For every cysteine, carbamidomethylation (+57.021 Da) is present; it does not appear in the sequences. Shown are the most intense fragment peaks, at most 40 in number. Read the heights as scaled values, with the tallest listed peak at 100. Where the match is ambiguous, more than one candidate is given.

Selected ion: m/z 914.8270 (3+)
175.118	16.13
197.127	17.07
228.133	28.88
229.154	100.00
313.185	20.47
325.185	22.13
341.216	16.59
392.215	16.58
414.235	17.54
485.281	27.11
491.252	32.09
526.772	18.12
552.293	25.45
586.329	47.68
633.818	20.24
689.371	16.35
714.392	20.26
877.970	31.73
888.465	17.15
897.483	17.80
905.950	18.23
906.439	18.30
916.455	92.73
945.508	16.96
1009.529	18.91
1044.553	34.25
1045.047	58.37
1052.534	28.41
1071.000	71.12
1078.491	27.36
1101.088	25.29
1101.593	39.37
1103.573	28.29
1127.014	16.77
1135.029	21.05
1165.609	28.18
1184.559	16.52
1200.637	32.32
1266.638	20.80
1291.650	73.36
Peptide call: LTQAQLAQLINEKPQIIQEYESGK
Conf.: very likely, 90%
Formula: C121H200N32O40; Calculated monoisotopic mass: 2741.4600 Da; Precursor mass error: -0.3 ppm; Backbone bonds with an ion: 6 of 23; Order not fixed by the main ion series: L1-Q3, A7-L9, I10-K13, P14-K24
Fragment annotation: y11 (1291.65) | y15^2+ (888.47) | y18^2+ (1044.55) | y19^2+ (1101.09) | y21^2+ (1200.64) | b4 (414.24) | b2-18 (197.13) | b3-18 (325.19) | y18^2+ iso1 (1045.05) | y19^2+ iso1 (1101.59)

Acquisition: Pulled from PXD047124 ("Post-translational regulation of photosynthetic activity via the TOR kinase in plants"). Source species: Nicotiana benthamiana. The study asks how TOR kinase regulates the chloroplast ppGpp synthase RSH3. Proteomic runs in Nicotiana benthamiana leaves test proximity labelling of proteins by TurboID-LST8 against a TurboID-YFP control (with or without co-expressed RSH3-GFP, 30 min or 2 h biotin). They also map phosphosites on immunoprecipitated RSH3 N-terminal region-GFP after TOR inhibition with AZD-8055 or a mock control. Sample details: material: leaf; treatment: vehicle (DMSO). Digested with trypsin. Instrument: Q Exactive, HCD.